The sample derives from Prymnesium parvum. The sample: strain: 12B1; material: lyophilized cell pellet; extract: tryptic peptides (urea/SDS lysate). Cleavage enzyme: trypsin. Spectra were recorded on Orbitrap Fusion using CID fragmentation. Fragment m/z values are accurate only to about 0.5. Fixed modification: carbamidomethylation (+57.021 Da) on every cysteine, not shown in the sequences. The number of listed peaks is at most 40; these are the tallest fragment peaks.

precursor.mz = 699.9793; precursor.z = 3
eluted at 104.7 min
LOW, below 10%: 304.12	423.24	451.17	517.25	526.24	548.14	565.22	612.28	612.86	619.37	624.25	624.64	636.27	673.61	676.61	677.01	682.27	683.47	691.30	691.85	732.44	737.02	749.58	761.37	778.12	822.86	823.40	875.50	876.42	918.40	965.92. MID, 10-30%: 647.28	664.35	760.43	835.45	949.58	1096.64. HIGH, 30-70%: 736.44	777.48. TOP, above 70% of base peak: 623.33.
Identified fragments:
| m/z | ion |
|---|---|
| 677.01 | y(11) 2+ |
| 304.12 | y(2)-H2O |
| 760.43 | y(6)-H2O |
| 565.22 | b(5)-H2O |
Hits:
* ALDPWYEANYPDFPPM(+15.99)R (tentative)